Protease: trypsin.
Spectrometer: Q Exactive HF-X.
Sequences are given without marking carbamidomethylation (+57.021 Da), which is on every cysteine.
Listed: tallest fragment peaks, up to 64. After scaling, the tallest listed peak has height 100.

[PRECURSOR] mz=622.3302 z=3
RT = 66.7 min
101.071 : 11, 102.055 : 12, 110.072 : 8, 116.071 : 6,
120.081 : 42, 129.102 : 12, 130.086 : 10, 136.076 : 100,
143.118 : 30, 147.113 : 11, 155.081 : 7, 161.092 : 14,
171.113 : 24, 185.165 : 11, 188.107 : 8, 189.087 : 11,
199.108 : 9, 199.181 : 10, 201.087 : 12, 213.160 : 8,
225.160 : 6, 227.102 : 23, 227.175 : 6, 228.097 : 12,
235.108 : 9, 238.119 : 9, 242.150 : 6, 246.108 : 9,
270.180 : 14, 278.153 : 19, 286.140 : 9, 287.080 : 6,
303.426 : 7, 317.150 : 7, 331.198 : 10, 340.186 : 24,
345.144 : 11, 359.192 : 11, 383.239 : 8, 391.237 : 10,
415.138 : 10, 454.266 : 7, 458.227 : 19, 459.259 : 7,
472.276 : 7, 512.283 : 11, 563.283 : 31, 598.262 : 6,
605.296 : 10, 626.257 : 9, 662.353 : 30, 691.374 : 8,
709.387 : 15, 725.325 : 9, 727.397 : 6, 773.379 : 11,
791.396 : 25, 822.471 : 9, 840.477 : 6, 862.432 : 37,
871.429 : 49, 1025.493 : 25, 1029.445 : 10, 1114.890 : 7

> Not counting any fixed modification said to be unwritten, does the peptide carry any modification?
Nope.

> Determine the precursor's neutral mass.
1863.969 Da = 3 × (m/z − 1.00728).

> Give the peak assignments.
147.11: y1 +K, 278.15: y2 +M, 391.24: y3 +I, 563.28: y5 +GD, 662.35: y6 +V, 791.40: y7 +E, 862.43: y8 +A, 1025.49: y9 +Y, 189.09: b2 +TS, 246.11: b3 +G, 359.19: b4 +L, 472.28: b5 +L, 727.40: b8 +GPT, 840.48: b9 +L, 129.10: y1-H2O, 130.09: y1-NH3, 773.38: y7-H2O, 228.10: b3-H2O, 454.27: b5-H2O, 709.39: b8-H2O, 822.47: b9-H2O, 161.09: a2, 331.20: a4, 143.12: int. GL-CO, 155.08: int. GP, 171.11: int. GL, 199.11: int. PT, 199.18: int. LL-CO, 201.09: int. AE, 227.18: int. LL, 235.11: int. YA, 286.14: int. EVG, 102.06: imm(E), 136.08: imm(Y)

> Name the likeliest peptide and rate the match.
TSGLLGPTLYAEVGDIMK (firm)

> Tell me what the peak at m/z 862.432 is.
Peak m/z 862.432 -> y8: the last 8 residues (AEVGDIMK), charge 1+.